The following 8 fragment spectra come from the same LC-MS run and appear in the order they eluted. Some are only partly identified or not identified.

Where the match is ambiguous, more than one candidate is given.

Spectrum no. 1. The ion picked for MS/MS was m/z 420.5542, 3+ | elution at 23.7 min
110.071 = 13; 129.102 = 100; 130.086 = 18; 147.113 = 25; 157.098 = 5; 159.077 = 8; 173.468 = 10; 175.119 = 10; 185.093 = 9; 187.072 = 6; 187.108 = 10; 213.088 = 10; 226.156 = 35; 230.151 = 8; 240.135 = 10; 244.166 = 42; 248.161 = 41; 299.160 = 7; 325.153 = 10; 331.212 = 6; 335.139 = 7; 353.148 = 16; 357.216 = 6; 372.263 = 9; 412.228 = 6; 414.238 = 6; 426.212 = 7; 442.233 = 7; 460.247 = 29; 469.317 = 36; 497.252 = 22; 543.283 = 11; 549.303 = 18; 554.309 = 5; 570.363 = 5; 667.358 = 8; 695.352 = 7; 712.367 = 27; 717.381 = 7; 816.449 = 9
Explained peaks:
* 129.102 = y1-H2O
* 130.086 = y1-NH3
* 147.113 = y1
* 230.151 = y2-H2O
* 248.161 = y2
* 357.216 = int VEK
* 442.233 = y4-H2O
* 460.247 = y4
* 543.283 = b5
* 717.381 = y6
* 816.449 = y7
Best candidate: AGEK[Carboxymethyl]VEKPDTK (50%)

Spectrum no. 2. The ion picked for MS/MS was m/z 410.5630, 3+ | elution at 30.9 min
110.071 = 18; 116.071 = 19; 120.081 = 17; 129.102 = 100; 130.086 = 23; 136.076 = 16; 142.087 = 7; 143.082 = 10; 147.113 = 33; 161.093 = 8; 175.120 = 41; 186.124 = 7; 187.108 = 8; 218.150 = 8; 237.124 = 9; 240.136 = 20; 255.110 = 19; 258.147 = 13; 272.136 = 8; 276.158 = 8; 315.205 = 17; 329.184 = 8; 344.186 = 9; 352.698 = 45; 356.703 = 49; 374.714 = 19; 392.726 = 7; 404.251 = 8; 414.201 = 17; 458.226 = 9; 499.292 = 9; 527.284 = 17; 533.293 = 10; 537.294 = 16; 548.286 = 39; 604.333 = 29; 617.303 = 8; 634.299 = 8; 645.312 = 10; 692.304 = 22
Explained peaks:
* 129.102 = a1
* 130.086 = y1-NH3
* 143.082 = b2++
* 147.113 = y1
* 258.147 = y2-H2O
* 276.158 = y2
* 329.184 = int AEK
* 404.251 = y3
* 414.201 = b3
* 458.226 = int AEKE
* 499.292 = a4
* 527.284 = b4
* 533.293 = y4
* 537.294 = y9++
* 604.333 = y5
Best candidate: [Formyl]-KQEIVAEKEK (45%); or K[Formyl]QEIVAEKEK (10%)
The site of the modification is ambiguous.

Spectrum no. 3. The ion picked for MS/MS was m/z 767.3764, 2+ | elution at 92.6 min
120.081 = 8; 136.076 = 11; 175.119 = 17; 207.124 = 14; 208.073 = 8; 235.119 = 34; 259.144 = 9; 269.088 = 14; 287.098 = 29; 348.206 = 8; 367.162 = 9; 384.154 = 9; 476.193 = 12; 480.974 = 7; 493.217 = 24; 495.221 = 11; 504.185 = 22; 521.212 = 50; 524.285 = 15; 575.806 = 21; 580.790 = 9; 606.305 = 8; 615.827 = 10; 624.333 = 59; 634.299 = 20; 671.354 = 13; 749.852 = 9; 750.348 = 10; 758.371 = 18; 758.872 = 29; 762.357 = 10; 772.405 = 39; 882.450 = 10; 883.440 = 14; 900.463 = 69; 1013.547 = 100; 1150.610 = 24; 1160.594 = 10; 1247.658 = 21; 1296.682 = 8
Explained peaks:
* 120.081 = imm F
* 175.119 = y1
* 207.124 = int PH-CO
* 235.119 = int PH
* 259.144 = y2-NH3
* 269.088 = b3-H2O
* 287.098 = b3
* 348.206 = int PHL
* 384.154 = b4
* 493.217 = a5
* 504.185 = b5-NH3
* 521.212 = b5
* 524.285 = y4
* 575.806 = y9++
* 606.305 = a6
* 624.333 = y10++
* 634.299 = b6
* 671.354 = y5
* 758.371 = precursor-H2O++
* 758.872 = precursor-NH3++
* 762.357 = b7
* 772.405 = y6
* 882.450 = y7-H2O
* 883.440 = y7-NH3
* 900.463 = y7
* 1013.547 = y8
* 1150.610 = y9
* 1247.658 = y10
Best candidate: [Formyl]-GSNPHLQTFTFTR (85%)
Protein match: Extended synaptotagmin-1 (ESYT1, Q9BSJ8)
Residues whose order the peaks leave open: G1-N3, T10-T12

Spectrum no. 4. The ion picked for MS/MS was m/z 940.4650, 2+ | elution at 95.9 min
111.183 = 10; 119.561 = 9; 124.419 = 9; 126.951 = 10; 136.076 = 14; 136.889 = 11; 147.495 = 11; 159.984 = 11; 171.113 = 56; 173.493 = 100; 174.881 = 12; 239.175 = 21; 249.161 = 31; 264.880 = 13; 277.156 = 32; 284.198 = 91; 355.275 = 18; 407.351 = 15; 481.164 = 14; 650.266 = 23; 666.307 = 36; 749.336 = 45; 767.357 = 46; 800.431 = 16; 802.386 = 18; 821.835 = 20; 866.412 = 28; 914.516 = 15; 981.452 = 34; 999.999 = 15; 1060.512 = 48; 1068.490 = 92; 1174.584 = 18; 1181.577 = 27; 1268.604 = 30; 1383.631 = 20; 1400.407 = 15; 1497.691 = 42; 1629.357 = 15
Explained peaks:
* 171.113 = b2
* 284.198 = b3
* 666.307 = y6
* 749.336 = y14++
* 767.357 = y7
* 866.412 = y8
* 981.452 = y9
* 1068.490 = y10
* 1181.577 = y11
* 1268.604 = y12
* 1383.631 = y13
* 1497.691 = y14
Best candidate: VALVNDSLSDVTS[Formyl]TTSSR (25%); or VALVNDSLSDVTSTTS[Formyl]SR (25%); or VALVNDSLSDVTSTTSS[Formyl]R (25%); or VALVNDSLSDVTST[Formyl]TSSR (10%)
The site of the modification is ambiguous.

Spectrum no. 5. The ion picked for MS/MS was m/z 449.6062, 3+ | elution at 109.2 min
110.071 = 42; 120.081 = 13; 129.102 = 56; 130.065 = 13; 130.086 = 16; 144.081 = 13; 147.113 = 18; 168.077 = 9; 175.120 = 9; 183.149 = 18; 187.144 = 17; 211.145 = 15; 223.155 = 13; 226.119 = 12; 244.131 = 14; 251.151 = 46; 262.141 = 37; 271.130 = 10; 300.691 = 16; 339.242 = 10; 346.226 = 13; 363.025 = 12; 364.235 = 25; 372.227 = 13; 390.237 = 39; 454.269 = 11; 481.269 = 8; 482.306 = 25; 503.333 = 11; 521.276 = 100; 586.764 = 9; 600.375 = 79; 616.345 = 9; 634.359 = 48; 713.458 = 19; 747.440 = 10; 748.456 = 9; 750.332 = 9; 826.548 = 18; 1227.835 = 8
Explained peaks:
* 110.071 = imm H
* 129.102 = y1-H2O
* 130.086 = y1-NH3
* 147.113 = y1
* 183.149 = int LP-CO
* 211.145 = int LP
* 223.155 = int IH-CO
* 244.131 = y2-H2O
* 251.151 = int IH
* 262.141 = y2
* 271.130 = b2
* 300.691 = y5++
* 339.242 = int PIK
* 364.235 = int LIH
* 372.227 = y3-H2O
* 390.237 = y3
* 454.269 = int PIKD
* 482.306 = y8++
* 521.276 = b4
* 600.375 = y5
* 616.345 = b5-H2O
* 634.359 = b5
* 713.458 = y6
* 747.440 = b6
* 826.548 = y7
Best candidate: [Formyl]-ELIHLLPIKDK (85%)
Protein match: Nucleolar complex protein 3 homolog (NOC3L, Q8WTT2)
Residues whose order the peaks leave open: E1-L2, P7-I8

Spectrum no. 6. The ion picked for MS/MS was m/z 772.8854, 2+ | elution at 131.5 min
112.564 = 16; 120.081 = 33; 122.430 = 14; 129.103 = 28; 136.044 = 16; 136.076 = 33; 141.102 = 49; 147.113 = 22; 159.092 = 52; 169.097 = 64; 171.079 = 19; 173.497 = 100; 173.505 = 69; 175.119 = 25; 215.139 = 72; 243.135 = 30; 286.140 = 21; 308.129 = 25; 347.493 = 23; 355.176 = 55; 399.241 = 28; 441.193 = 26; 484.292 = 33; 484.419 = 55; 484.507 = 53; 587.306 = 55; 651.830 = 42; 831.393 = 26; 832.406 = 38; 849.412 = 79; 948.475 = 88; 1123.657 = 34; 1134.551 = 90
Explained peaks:
* 120.081 = imm F
* 129.103 = y1-H2O
* 141.102 = int PA-CO
* 147.113 = y1
* 159.092 = imm W
* 169.097 = int PA
* 215.139 = a2
* 243.135 = b2
* 355.176 = int PAW
* 587.306 = y5
* 651.830 = y11++
* 831.393 = y7-H2O
* 948.475 = y8
* 1134.551 = y9
Best candidate: ELPAWVS[Formyl]FPDVEK (85%)
Protein match: Extended synaptotagmin-1 (ESYT1, Q9BSJ8)
Residues whose order the peaks leave open: E1-L2, P3-A4, V6-F8, P9-E12

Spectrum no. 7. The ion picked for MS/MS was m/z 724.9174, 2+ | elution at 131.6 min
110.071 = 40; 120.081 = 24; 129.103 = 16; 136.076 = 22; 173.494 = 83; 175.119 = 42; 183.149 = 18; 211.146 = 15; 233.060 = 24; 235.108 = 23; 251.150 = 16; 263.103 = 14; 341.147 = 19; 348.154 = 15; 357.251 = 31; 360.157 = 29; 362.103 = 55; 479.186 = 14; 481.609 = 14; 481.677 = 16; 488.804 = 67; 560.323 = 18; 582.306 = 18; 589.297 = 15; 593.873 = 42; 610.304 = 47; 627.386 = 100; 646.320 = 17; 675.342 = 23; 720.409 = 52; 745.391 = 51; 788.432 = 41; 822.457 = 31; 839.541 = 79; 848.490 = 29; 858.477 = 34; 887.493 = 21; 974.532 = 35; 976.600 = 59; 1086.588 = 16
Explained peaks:
* 110.071 = imm H
* 136.076 = imm Y
* 175.119 = y1
* 183.149 = int PL-CO
* 211.146 = int PL
* 235.108 = a2
* 251.150 = int LH
* 263.103 = b2
* 360.157 = b3
* 488.804 = y8++
* 582.306 = a5
* 593.873 = y10++
* 610.304 = b5
* 627.386 = y5
* 822.457 = b7
* 839.541 = y7
* 976.600 = y8
Best candidate: [Formyl]-YAPLHLVPLIER (85%)
Residues whose order the peaks leave open: Y1-A2, L6-V7, P8-E11

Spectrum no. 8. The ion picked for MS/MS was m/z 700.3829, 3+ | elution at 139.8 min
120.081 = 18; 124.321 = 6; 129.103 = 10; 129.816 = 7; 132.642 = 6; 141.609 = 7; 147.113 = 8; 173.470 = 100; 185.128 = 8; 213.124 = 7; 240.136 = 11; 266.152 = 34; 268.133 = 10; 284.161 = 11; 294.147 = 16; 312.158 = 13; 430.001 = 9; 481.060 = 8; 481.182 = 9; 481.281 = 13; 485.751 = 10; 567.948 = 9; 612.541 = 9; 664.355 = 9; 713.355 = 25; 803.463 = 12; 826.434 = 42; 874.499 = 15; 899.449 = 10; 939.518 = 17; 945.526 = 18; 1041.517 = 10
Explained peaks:
* 129.103 = y1-H2O
* 147.113 = y1
* 485.751 = b9++
* 803.463 = y8
* 874.499 = y9
* 899.449 = b8
* 1041.517 = b10
Best candidate: [Formyl]-SKLEDIANAALAASAVTQVAK (25%); or S[Formyl]KLEDIANAALAASAVTQVAK (5%)
The site of the modification is ambiguous.

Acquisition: Taxonomy: Homo sapiens. Sample details: material: immortalized podocytes, streptavidin pulldown; treatment: BioID bait Cdc42; genotype: wild type. The proteins had been digested by trypsin. The mass spectrometer was Orbitrap Fusion.